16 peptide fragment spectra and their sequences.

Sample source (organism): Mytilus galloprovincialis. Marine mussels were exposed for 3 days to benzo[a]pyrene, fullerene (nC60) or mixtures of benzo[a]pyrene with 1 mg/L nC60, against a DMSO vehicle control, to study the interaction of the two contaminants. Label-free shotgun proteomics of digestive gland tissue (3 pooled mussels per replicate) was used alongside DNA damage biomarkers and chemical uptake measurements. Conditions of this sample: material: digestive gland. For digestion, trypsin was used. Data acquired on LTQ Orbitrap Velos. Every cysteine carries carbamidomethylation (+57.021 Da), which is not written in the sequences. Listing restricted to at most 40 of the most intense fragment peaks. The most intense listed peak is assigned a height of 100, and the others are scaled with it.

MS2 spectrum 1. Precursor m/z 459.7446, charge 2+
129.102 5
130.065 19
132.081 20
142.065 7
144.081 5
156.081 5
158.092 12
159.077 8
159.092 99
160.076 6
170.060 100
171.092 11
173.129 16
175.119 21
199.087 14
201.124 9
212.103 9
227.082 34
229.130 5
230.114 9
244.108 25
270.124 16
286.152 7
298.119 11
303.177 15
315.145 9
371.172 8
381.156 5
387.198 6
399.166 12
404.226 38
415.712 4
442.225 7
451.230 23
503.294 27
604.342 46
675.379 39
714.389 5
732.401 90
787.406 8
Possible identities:
  WGATVTGAR (confidence 99%)
Calculated monoisotopic mass: 917.4719 Da; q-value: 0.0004; Organism: Mytilus galloprovincialis
Fragment matches: 158.092 [y1-17], 159.077 [internal-TG], 159.092 [immonium W], 173.129 [internal-TV-28], 175.119 [y1], 201.124 [internal-TV], 212.103 [internal-GAT-18], 229.130 [y2-17], 230.114 [internal-GAT], 244.108 [b2], 286.152 [y3-17], 303.177 [y3], 315.145 [b3], 387.198 [y4-17], 404.226 [y4], 451.230 [p-17^2], 503.294 [y5], 604.342 [y6], 675.379 [y7], 714.389 [y8-18], 732.401 [y8]

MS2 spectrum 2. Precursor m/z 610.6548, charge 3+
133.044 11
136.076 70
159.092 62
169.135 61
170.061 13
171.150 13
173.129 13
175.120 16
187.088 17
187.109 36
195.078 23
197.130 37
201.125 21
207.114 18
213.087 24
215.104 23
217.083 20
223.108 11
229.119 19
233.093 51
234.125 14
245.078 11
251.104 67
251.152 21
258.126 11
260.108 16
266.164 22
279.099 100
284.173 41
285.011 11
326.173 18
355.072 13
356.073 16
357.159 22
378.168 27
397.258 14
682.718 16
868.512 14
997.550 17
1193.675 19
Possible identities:
  YDVVCPVETAWLLHK (confidence 99%)
Calculated monoisotopic mass: 1828.9182 Da; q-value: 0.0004; Organism: Mytilus galloprovincialis
Fragment matches: 133.044 [immonium C(cam)], 136.076 [immonium Y], 159.092 [immonium W], 169.135 [internal-PV-28], 187.109 [internal-DV-28], 197.130 [internal-PV], 201.125 [internal-VE-28], 215.104 [internal-DV], 229.119 [internal-VE], 251.104 [a2], 251.152 [internal-LH], 258.126 [internal-AW], 260.108 [internal-VC], 266.164 [y2-18], 279.099 [b2], 284.173 [y2], 326.173 [internal-PVE], 357.159 [internal-VCP], 378.168 [b3], 397.258 [y3], 868.512 [y7], 997.550 [y8], 1193.675 [y10]

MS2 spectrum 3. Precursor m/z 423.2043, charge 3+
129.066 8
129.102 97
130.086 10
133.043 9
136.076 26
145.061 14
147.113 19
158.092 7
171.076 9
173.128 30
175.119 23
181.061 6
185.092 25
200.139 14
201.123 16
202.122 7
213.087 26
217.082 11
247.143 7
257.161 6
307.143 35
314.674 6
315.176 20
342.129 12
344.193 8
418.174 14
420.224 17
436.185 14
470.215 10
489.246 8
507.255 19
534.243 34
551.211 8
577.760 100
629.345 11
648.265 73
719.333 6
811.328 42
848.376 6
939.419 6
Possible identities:
  LSGAKYPDECK (confidence 99%)
Calculated monoisotopic mass: 1266.5914 Da; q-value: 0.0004; Organism: Mytilus galloprovincialis
Fragment matches: 129.066 [internal-GA], 129.102 [y1-18], 130.086 [y1-17], 133.043 [immonium C(cam)], 136.076 [immonium Y], 145.061 [internal-SG], 147.113 [y1], 173.128 [a2], 185.092 [internal-PD-28], 200.139 [internal-AK], 201.123 [b2], 213.087 [internal-PD], 257.161 [internal-GAK], 307.143 [y2], 342.129 [internal-PDE], 344.193 [internal-SGAK], 418.174 [y3-18], 420.224 [internal-GAKY], 436.185 [y3], 470.215 [y7^2], 534.243 [y9^2], 551.211 [y4], 577.760 [y10^2], 648.265 [y5], 811.328 [y6], 939.419 [y7]

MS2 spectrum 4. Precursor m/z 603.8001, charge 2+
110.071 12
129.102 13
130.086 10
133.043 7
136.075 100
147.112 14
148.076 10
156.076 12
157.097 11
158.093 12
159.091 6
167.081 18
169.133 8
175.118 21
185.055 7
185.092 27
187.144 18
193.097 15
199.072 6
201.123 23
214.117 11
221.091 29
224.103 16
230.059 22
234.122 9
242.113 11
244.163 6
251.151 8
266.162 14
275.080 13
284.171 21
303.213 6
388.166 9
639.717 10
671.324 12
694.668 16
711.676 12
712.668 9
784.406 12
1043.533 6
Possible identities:
  YGTTLCNLHK (confidence 99%)
Calculated monoisotopic mass: 1205.5863 Da; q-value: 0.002; Organism: Mytilus galloprovincialis
Fragment matches: 110.071 [immonium H], 129.102 [y1-18], 130.086 [y1-17], 133.043 [immonium C(cam)], 136.075 [immonium Y], 147.112 [y1], 193.097 [a2], 221.091 [b2], 266.162 [y2-18], 284.171 [y2], 388.166 [internal-LCN], 671.324 [y5], 784.406 [y6], 1043.533 [y9]

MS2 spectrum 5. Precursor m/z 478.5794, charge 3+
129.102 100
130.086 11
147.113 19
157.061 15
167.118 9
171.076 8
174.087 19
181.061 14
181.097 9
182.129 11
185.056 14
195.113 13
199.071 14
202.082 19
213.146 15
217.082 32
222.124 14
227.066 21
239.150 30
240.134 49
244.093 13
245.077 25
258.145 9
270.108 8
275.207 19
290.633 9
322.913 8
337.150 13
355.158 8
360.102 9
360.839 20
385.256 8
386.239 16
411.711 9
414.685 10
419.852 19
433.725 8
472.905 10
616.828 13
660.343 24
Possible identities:
  NSGLKATDEDQKK (confidence 90%)
Calculated monoisotopic mass: 1432.7158 Da; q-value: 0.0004
Fragment matches: 129.102 [y1-18], 130.086 [y1-17], 147.113 [y1], 174.087 [a2], 185.056 [b2-17], 202.082 [b2], 240.134 [internal-SGL-18], 258.145 [internal-SGL], 275.207 [y2], 355.158 [b4-17], 360.102 [internal-DED], 385.256 [y3-18], 386.239 [y3-17], 472.905 [p-17^3], 616.828 [y11^2], 660.343 [y12^2]

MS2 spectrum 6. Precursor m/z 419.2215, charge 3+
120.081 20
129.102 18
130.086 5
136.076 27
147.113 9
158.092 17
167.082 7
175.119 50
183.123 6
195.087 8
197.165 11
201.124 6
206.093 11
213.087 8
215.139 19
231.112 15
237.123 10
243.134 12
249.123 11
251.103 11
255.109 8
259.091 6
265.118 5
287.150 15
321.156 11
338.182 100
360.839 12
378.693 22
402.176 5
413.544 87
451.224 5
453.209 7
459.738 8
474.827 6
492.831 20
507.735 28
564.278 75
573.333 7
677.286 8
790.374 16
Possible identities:
  KLEEFRDYR (confidence 99%)
Calculated monoisotopic mass: 1254.6357 Da; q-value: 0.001; Organism: Mytilus galloprovincialis
Fragment matches: 120.081 [immonium F], 136.076 [immonium Y], 158.092 [y1-17], 175.119 [y1], 215.139 [internal-LE-28], 243.134 [internal-LE], 259.091 [internal-EE], 321.156 [y2-17], 338.182 [y2], 378.693 [y5^2], 413.544 [p-17^3], 451.224 [b7-17^2], 453.209 [y3], 459.738 [b7^2], 507.735 [y7^2], 564.278 [y8^2]

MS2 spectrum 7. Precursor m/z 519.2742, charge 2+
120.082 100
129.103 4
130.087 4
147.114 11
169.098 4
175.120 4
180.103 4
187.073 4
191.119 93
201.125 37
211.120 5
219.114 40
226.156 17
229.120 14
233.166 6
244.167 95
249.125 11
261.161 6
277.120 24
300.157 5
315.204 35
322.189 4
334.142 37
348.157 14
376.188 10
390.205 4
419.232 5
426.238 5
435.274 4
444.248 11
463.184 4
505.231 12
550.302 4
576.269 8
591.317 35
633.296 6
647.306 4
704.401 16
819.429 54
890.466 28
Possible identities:
  FADIFEAPK (confidence 99%)
Calculated monoisotopic mass: 1036.5229 Da; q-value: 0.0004; Organism: Mytilus galloprovincialis
Fragment matches: 120.082 [immonium F], 129.103 [y1-18], 130.087 [y1-17], 147.114 [y1], 169.098 [internal-AP], 187.073 [internal-AD], 191.119 [a2], 201.125 [internal-DI-28], 219.114 [b2], 226.156 [y2-18], 229.120 [internal-DI], 233.166 [internal-IF-28], 244.167 [y2], 249.125 [internal-FE-28], 261.161 [internal-IF], 277.120 [internal-FE], 300.157 [internal-ADI], 315.204 [y3], 334.142 [b3], 348.157 [internal-FEA], 376.188 [internal-DIF], 390.205 [internal-IFE], 426.238 [y4-18], 444.248 [y4], 505.231 [internal-DIFE], 591.317 [y5], 704.401 [y6], 819.429 [y7], 890.466 [y8]

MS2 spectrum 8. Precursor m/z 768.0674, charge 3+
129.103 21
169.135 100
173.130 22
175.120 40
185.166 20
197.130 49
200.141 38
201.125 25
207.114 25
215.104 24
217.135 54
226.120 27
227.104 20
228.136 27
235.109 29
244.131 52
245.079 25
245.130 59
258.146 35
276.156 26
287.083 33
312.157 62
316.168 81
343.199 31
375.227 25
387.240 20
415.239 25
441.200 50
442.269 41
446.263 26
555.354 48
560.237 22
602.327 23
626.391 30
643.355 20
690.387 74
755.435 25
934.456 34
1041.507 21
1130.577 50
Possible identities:
  KDVVIAECGSLPVDEPFAVEK (confidence 99%)
Calculated monoisotopic mass: 2301.1562 Da; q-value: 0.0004; Organism: Mytilus galloprovincialis
Fragment matches: 129.103 [y1-18], 226.120 [b2-18], 227.104 [b2-17], 244.131 [b2], 258.146 [y2-18], 276.156 [y2], 312.157 [internal-PVD], 316.168 [internal-PFA], 343.199 [b3], 375.227 [y3], 415.239 [internal-PFAV], 441.200 [internal-PVDE], 442.269 [b4], 446.263 [y4], 555.354 [b5], 626.391 [b6], 690.387 [y6], 755.435 [b7], 934.456 [y8], 1041.507 [b10-18], 1130.577 [y10]

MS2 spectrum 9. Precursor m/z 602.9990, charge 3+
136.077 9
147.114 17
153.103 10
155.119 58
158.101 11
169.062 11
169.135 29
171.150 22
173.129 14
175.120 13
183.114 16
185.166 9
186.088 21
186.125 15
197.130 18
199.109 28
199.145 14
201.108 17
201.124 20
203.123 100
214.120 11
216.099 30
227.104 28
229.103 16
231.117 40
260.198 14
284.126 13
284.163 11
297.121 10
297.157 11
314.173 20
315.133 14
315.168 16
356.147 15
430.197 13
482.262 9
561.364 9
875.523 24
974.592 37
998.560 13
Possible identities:
  VVDAPMPVPEEGQVLVK (confidence 90%)
Calculated monoisotopic mass: 1805.9597 Da; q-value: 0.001; Organism: Mytilus galloprovincialis
Fragment matches: 147.114 [y1], 171.150 [a2], 199.145 [b2], 314.173 [b3], 482.262 [b5], 998.560 [y9]

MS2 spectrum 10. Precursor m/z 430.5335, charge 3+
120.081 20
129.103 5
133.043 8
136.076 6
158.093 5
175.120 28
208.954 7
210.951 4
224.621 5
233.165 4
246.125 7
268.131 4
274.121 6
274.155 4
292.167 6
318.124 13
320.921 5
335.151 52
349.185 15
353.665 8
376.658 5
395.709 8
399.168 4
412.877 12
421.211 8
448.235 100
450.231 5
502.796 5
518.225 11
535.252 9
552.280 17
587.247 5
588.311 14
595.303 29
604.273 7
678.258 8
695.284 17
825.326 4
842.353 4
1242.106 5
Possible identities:
  KYENCFLCR (confidence 99%)
Calculated monoisotopic mass: 1288.5693 Da; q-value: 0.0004; Organism: Mytilus galloprovincialis
Fragment matches: 120.081 [immonium F], 133.043 [immonium C(cam)], 136.076 [immonium Y], 158.093 [y1-17], 175.120 [y1], 224.621 [y3^2], 268.131 [b4^2], 274.121 [internal-LC], 274.155 [b2-18], 292.167 [b2], 318.124 [y2-17], 335.151 [y2], 421.211 [b3], 448.235 [y3], 518.225 [b4-17], 535.252 [b4], 595.303 [y4], 678.258 [b5-17], 695.284 [b5], 825.326 [b6-17], 842.353 [b6]

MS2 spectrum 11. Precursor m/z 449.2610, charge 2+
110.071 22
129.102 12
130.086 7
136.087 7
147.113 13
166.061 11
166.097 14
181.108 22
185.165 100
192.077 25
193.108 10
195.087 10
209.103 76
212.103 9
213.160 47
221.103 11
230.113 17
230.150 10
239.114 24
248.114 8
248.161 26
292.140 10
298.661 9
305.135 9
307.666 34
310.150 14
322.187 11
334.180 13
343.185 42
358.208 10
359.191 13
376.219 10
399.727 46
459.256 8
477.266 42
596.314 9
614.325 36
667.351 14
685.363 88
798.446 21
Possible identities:
  VLAHTQTK (confidence 99%)
Calculated monoisotopic mass: 896.5080 Da; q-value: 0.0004; Organism: Mytilus galloprovincialis
Fragment matches: 110.071 [immonium H], 129.102 [y1-18], 130.086 [y1-17], 147.113 [y1], 181.108 [internal-AH-28], 185.165 [a2], 209.103 [internal-AH], 212.103 [internal-TQ-18], 213.160 [b2], 221.103 [internal-HT-18], 230.113 [internal-TQ], 230.150 [y2-18], 239.114 [internal-HT], 248.161 [y2], 292.140 [internal-AHT-18], 298.661 [y5-18^2], 307.666 [y5^2], 310.150 [internal-AHT], 322.187 [internal-LAH], 334.180 [y6-18^2], 343.185 [y6^2], 358.208 [y3-18], 359.191 [y3-17], 376.219 [y3], 399.727 [y7^2], 459.256 [y4-18], 477.266 [y4], 596.314 [y5-18], 614.325 [y5], 667.351 [y6-18], 685.363 [y6], 798.446 [y7]

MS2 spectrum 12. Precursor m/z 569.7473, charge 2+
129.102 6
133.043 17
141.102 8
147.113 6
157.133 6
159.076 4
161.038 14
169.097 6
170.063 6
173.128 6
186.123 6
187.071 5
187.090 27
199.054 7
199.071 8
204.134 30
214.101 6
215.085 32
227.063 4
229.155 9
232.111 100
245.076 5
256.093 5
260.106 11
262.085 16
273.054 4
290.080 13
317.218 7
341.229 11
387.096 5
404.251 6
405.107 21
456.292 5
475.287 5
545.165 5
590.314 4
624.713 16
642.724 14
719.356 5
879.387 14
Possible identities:
  CVCEDASIGK (confidence 99%)
Calculated monoisotopic mass: 1137.4794 Da; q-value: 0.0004; Organism: Mytilus galloprovincialis
Fragment matches: 129.102 [y1-18], 133.043 [a1], 147.113 [y1], 159.076 [internal-AS], 186.123 [y2-18], 187.071 [internal-DA], 204.134 [y2], 232.111 [a2], 245.076 [internal-ED], 260.106 [b2], 262.085 [internal-CE-28], 290.080 [internal-CE], 317.218 [y3], 387.096 [internal-CED-18], 404.251 [y4], 405.107 [internal-CED], 475.287 [y5], 590.314 [y6], 719.356 [y7], 879.387 [y8]

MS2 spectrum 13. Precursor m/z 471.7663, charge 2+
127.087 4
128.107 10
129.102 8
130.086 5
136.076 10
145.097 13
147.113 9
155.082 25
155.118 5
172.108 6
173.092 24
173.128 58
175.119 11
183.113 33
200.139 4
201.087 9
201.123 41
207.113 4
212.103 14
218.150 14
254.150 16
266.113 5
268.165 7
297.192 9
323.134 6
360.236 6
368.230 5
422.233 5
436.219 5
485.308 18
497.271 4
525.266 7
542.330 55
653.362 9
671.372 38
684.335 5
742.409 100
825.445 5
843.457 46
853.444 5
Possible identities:
  VTAEGPGLAK (confidence 99%)
Calculated monoisotopic mass: 941.5182 Da; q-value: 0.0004; Organism: Mytilus galloprovincialis
Fragment matches: 127.087 [internal-GP-28], 129.102 [y1-18], 130.086 [y1-17], 145.097 [internal-TA-28], 147.113 [y1], 155.082 [internal-GP], 173.092 [internal-TA], 173.128 [a2], 183.113 [b2-18], 200.139 [y2-18], 201.087 [internal-AE], 201.123 [b2], 212.103 [internal-GPG], 218.150 [y2], 254.150 [b3-18], 268.165 [internal-PGL], 422.233 [y9^2], 485.308 [y5], 542.330 [y6], 653.362 [y7-18], 671.372 [y7], 742.409 [y8], 825.445 [y9-18], 843.457 [y9]

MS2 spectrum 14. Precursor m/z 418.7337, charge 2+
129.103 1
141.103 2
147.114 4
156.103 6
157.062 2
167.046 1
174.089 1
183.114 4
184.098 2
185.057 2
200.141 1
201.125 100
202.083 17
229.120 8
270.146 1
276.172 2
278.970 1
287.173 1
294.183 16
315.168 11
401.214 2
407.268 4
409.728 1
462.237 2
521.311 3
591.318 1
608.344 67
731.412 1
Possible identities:
  DISNIFK (confidence 99%)
Calculated monoisotopic mass: 835.4440 Da; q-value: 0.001; Organism: Mytilus galloprovincialis
Fragment matches: 129.103 [y1-18], 147.114 [y1], 174.089 [internal-SN-28], 201.125 [a2], 202.083 [internal-SN], 229.120 [b2], 276.172 [y2-18], 294.183 [y2], 315.168 [internal-ISN], 407.268 [y3], 409.728 [p-18^2], 462.237 [internal-SNIF], 521.311 [y4], 591.318 [y5-17], 608.344 [y5]

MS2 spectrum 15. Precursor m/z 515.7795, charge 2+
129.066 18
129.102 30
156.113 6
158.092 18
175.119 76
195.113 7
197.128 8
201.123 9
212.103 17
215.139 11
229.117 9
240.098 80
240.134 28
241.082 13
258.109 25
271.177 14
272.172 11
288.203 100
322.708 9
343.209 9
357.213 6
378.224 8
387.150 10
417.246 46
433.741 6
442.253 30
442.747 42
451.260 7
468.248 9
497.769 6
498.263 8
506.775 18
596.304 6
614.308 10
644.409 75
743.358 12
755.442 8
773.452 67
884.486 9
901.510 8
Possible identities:
  (ac)-SQEKVEIR (confidence 99%)
Calculated monoisotopic mass: 1029.5455 Da; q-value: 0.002; Organism: Mytilus galloprovincialis
Fragment matches: 158.092 [y1-17], 175.119 [y1], 201.123 [internal-VE-28], 229.117 [internal-VE], 240.098 [b2-18], 241.082 [b2-17], 258.109 [b2], 271.177 [y2-17], 288.203 [y2], 322.708 [y5^2], 357.213 [internal-EKV], 378.224 [y6-18^2], 387.150 [b3], 417.246 [y3], 442.253 [y7-18^2], 442.747 [y7-17^2], 451.260 [y7^2], 506.775 [p-18^2], 596.304 [b5-18], 644.409 [y5], 743.358 [b6], 755.442 [y6-18], 773.452 [y6], 884.486 [y7-17], 901.510 [y7]

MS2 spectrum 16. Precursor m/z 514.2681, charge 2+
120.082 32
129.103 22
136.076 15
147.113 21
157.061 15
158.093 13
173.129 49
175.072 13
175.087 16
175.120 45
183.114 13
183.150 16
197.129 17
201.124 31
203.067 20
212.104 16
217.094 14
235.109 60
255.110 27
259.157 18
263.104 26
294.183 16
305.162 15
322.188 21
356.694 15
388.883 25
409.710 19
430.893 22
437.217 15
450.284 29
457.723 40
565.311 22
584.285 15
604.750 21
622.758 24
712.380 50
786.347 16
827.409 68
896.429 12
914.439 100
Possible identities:
  LSDFDRFK (confidence 99%)
Calculated monoisotopic mass: 1026.5134 Da; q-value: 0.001; Organism: Mytilus galloprovincialis
Fragment matches: 120.082 [immonium F], 129.103 [y1-18], 147.113 [y1], 173.129 [a2], 175.072 [internal-SD-28], 183.114 [b2-18], 201.124 [b2], 203.067 [internal-SD], 235.109 [internal-DF-28], 263.104 [internal-DF], 294.183 [y2], 356.694 [y5^2], 450.284 [y3], 457.723 [y7^2], 565.311 [y4], 712.380 [y5], 827.409 [y6], 896.429 [y7-18], 914.439 [y7]